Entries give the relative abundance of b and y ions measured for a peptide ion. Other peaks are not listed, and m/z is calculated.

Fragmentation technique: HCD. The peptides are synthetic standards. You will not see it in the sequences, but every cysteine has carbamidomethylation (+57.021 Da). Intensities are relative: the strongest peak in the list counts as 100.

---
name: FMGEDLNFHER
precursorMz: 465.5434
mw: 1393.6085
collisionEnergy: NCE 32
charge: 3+
mass: [702.332, 588.289, 441.220, 558.757, 930.443, 304.162, 175.119, 815.416, 465.725, 408.212, 1116.507, 351.670, 279.116, 624.277, 294.648, 530.246, 221.114, 1059.485, 336.138, 580.207]
I: [100, 72, 69, 50, 45, 39, 38, 31, 26, 22, 15, 14, 12, 11, 7, 7, 4, 4, 2, 1]
label: ["y5", "y4", "y3", "y9²⁺", "y7", "y2", "y1", "y6", "y7²⁺", "y6²⁺", "y9", "y5²⁺", "b2", "y10²⁺", "y4²⁺", "y8²⁺", "y3²⁺", "y8", "b3", "b5"]

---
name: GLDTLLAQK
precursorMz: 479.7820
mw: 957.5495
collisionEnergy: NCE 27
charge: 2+
mass: [788.451, 171.113, 673.424, 459.293, 572.377, 346.208, 286.140, 387.187, 147.113, 275.171, 500.271, 613.356]
I: [100, 36, 28, 25, 20, 17, 11, 7, 6, 6, 4, 2]
label: ["y7", "b2", "y6", "y4", "y5", "y3", "b3", "b4", "y1", "y2", "b5", "b6"]

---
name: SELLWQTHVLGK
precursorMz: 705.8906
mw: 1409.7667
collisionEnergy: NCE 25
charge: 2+
mass: [330.166, 968.531, 782.452, 217.082, 597.853, 204.134, 443.250, 541.311, 654.393, 1081.615, 317.218, 1207.647, 1094.563, 553.346, 484.769, 416.287, 629.329, 1194.699, 995.495, 147.113, 662.375, 757.388, 1264.668, 858.436]
I: [100, 92, 47, 46, 42, 41, 33, 28, 28, 27, 26, 24, 16, 14, 12, 11, 11, 9, 8, 6, 4, 4, 4, 2]
label: ["b3", "y8", "y7", "b2", "y10²⁺", "y2", "b4", "y9²⁺", "y6", "y9", "y3", "b10", "b9", "y5", "y8²⁺", "y4", "b5", "y10", "b8", "y1", "y11²⁺", "b6", "b11", "b7"]

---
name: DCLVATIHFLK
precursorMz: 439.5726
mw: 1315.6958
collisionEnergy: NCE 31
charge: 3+
mass: [829.493, 276.065, 415.250, 758.456, 544.324, 147.113, 464.784, 657.408, 379.732, 407.265, 260.197, 928.561, 389.149, 272.666, 329.208, 521.326, 488.217]
I: [100, 66, 46, 46, 45, 36, 31, 25, 23, 21, 17, 13, 12, 8, 7, 6, 2]
label: ["y7", "b2", "y7²⁺", "y6", "y4", "y1", "y8²⁺", "y5", "y6²⁺", "y3", "y2", "y8", "b3", "y4²⁺", "y5²⁺", "y9²⁺", "b4"]

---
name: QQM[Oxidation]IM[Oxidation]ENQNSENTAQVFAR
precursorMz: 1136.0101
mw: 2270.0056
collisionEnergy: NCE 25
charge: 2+
mass: [393.224, 492.293, 1236.597, 620.352, 1122.554, 246.156, 691.389, 1478.698, 906.479, 1607.741, 1364.655, 175.119, 792.436, 1754.776, 1035.522, 1007.951, 257.124, 404.160, 517.244, 664.279, 1071.981, 793.322, 877.892, 907.365, 1867.860, 1878.796, 934.434, 1149.466, 1779.727]
I: [100, 54, 54, 46, 42, 37, 37, 37, 33, 33, 26, 25, 25, 25, 18, 16, 12, 12, 11, 11, 11, 9, 7, 7, 7, 7, 4, 4, 4]
label: ["y3", "y4", "y11", "y5", "y10", "y2", "y6", "y13", "y8", "y14", "y12", "y1", "y7", "y15", "y9", "y17²⁺", "b2", "b3", "b4", "b5", "y18²⁺", "b6", "y15²⁺", "b7", "y16", "b16", "y16²⁺", "b9", "b15"]

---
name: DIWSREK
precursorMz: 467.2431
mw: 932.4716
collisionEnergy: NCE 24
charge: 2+
mass: [353.188, 705.368, 519.289, 409.730, 229.118]
I: [100, 93, 40, 33, 27]
label: ["y5²⁺", "y5", "y4", "y6²⁺", "b2"]

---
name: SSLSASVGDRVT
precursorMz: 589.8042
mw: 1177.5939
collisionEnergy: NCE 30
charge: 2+
mass: [733.384, 891.453, 547.283, 804.421, 646.352, 175.071, 375.187, 288.155, 1004.537, 490.262, 375.235, 446.225, 120.066, 960.474, 480.741, 502.772, 533.257, 219.134, 530.275, 1059.543]
I: [100, 90, 81, 58, 40, 16, 15, 14, 10, 9, 7, 7, 6, 6, 4, 4, 4, 2, 2, 2]
label: ["y7", "y9", "y5", "y8", "y6", "b2", "b4", "b3", "y10", "y4", "y3", "b5", "y1", "b10", "b10²⁺", "y10²⁺", "b6", "y2", "b11²⁺", "b11"]